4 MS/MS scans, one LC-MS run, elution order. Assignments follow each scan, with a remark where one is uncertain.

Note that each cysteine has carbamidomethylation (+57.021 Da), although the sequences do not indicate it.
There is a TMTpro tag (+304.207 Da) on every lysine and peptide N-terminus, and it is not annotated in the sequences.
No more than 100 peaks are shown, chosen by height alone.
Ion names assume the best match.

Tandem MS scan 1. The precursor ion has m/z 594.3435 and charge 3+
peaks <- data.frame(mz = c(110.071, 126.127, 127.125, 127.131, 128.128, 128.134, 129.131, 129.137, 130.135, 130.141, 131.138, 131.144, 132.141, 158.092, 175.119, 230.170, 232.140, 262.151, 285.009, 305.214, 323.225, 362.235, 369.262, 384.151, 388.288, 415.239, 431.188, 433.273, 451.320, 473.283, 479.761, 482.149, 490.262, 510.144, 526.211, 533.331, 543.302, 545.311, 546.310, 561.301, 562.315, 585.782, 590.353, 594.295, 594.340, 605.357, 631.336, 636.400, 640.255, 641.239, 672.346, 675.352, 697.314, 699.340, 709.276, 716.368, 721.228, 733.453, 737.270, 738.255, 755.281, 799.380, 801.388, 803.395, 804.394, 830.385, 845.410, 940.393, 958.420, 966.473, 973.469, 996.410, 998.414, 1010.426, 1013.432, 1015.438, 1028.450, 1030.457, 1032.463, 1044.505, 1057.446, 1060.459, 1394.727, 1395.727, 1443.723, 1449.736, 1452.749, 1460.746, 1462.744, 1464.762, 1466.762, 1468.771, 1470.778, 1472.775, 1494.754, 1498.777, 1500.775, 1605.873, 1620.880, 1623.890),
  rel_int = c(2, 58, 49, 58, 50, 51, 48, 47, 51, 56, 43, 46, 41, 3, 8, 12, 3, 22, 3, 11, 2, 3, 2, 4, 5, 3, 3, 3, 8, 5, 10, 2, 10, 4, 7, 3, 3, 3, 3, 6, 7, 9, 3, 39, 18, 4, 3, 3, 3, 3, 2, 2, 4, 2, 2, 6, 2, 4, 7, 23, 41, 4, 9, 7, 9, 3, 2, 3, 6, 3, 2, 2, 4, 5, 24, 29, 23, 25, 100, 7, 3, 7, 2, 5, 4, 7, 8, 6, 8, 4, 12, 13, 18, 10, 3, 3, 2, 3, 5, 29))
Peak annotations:
175.119: y1
232.140: y2
473.283: y4
716.368: y6
845.410: y7
973.469: y8
1044.505: y9
369.262: b1²⁺
533.331: b4²⁺
590.353: b5²⁺
158.092: y1-NH3
699.340: y6-NH3
594.340: prec³⁺
305.214: cleaved tag
126.127: reporter
127.125: reporter
127.131: reporter
128.128: reporter
128.134: reporter
129.131: reporter
129.137: reporter
130.135: reporter
130.141: reporter
131.138: reporter
131.144: reporter
132.141: reporter
Putative peptide: KAQENEQIGR, probable

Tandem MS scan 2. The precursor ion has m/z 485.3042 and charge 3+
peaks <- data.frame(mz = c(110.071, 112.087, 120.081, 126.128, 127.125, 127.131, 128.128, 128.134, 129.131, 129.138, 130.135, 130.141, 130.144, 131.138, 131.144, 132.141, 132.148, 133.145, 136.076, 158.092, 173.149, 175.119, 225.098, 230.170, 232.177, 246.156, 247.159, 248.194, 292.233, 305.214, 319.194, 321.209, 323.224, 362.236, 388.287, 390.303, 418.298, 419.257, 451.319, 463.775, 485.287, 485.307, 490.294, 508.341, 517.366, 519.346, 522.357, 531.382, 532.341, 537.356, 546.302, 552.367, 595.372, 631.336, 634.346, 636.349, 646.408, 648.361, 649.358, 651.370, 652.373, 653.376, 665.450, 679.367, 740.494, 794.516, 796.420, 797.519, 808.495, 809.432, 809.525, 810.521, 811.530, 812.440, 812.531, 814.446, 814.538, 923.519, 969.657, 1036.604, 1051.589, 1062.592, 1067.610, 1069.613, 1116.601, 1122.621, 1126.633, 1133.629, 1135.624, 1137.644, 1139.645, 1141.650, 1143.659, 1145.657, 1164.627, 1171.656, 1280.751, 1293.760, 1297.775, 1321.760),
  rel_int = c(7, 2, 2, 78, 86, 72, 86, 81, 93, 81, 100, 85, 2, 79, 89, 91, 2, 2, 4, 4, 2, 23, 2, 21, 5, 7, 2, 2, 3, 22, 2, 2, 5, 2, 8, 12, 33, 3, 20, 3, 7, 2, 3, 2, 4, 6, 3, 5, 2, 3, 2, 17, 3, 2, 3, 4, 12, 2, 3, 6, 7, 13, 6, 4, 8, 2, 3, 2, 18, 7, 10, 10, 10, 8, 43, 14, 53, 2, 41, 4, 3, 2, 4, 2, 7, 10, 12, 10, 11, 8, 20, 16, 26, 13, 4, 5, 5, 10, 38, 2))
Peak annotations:
175.119: y1
808.495: y4
923.519: y5
1036.604: y6
418.298: b1
531.382: b2
646.408: b3
158.092: y1-NH3
390.303: a1
485.307: prec³⁺
112.087: R-NH3 immonium
305.214: cleaved tag
126.128: reporter
127.125: reporter
127.131: reporter
128.128: reporter
128.134: reporter
129.131: reporter
129.138: reporter
130.135: reporter
130.141: reporter
130.144: reporter
131.138: reporter
131.144: reporter
132.141: reporter
132.148: reporter
133.145: reporter
Putative peptide: ILDSNKR, likely

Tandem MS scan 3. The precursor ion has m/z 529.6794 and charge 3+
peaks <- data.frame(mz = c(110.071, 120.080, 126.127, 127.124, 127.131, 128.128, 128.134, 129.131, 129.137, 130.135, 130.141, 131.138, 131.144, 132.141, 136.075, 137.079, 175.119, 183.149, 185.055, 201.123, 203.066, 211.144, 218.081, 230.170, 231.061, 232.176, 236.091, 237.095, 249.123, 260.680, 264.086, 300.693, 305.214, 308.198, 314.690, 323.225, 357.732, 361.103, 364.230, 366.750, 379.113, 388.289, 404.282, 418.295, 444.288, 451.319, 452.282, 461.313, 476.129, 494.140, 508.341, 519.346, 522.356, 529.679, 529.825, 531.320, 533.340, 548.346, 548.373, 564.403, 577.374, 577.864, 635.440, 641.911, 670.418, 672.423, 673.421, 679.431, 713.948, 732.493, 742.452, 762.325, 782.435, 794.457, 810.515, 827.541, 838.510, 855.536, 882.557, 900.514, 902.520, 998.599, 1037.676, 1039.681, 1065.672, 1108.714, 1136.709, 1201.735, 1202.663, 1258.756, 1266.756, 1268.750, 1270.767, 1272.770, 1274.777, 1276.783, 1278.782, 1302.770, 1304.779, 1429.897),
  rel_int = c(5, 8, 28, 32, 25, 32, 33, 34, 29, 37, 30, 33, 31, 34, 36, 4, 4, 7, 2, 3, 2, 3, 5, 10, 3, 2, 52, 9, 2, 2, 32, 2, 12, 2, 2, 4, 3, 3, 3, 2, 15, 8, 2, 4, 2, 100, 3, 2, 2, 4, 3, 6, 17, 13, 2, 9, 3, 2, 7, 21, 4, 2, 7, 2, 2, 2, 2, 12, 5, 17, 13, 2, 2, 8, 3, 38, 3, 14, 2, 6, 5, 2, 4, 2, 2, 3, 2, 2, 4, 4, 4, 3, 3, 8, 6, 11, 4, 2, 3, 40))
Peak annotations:
451.319: y1
522.356: y2
635.440: y3
732.493: y4
366.750: y4²⁺
1039.681: y7
461.313: b1
548.346: b2
742.452: b4
855.536: b5
1065.672: b7
533.340: b7²⁺
1136.709: b8
531.320: b2-NH3
314.690: b3-NH3²⁺
838.510: b5-NH3
827.541: a5
1037.676: a7
1108.714: a8
529.679: prec³⁺
308.198: int. PPI
305.214: cleaved tag
126.127: reporter
127.124: reporter
127.131: reporter
128.128: reporter
128.134: reporter
129.131: reporter
129.137: reporter
130.135: reporter
130.141: reporter
131.138: reporter
131.144: reporter
132.141: reporter
Putative peptide: RSPPIPLAK, confident

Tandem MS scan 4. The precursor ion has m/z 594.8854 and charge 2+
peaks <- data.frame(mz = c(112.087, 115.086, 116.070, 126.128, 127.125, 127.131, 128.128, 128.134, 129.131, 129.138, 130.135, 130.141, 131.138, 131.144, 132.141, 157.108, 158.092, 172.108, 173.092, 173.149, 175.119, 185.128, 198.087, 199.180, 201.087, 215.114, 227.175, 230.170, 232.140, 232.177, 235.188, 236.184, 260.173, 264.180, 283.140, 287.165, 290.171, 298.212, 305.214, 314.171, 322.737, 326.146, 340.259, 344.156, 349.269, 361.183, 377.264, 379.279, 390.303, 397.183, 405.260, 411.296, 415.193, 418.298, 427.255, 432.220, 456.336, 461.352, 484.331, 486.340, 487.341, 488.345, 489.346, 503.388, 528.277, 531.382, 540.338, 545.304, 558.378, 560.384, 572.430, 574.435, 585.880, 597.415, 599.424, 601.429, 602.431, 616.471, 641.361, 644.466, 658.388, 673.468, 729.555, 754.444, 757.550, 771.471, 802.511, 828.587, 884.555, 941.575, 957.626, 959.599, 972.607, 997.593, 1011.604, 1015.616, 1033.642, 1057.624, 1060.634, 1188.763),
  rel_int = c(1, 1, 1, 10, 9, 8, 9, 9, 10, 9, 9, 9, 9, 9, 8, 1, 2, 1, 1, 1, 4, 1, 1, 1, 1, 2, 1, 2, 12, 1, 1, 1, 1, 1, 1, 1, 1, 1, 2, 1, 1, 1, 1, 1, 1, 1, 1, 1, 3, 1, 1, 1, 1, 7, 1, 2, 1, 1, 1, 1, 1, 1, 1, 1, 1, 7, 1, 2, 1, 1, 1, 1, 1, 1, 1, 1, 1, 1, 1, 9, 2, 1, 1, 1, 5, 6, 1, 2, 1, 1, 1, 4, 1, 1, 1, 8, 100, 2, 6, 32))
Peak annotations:
175.119: y1
232.140: y2
361.183: y3
432.220: y4
545.304: y5
658.388: y6
771.471: y7
418.298: b1
531.382: b2
644.466: b3
757.550: b4
828.587: b5
957.626: b6
157.108: y1-H2O
158.092: y1-NH3
215.114: y2-NH3
344.156: y3-NH3
415.193: y4-NH3
528.277: y5-NH3
641.361: y6-NH3
754.444: y7-NH3
390.303: a1
503.388: a2
616.471: a3
729.555: a4
585.880: prec-H2O²⁺
1188.763: prec
298.212: int. LLA
314.171: int. LAE
340.259: int. ILL
411.296: int. ILLA
427.255: int. LLAE
112.087: R-NH3 immonium
305.214: cleaved tag
126.128: reporter
127.125: reporter
127.131: reporter
128.128: reporter
128.134: reporter
129.131: reporter
129.138: reporter
130.135: reporter
130.141: reporter
131.138: reporter
131.144: reporter
132.141: reporter
Putative peptide: IILLAEGR, confident

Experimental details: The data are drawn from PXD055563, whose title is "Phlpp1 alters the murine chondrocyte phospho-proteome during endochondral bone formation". organism=Mus musculus. Sample details: material: chondrocytes; extract: total protein (unenriched); fraction: 04. enzyme=trypsin. The experiment used Orbitrap Fusion Lumos as its mass spectrometer.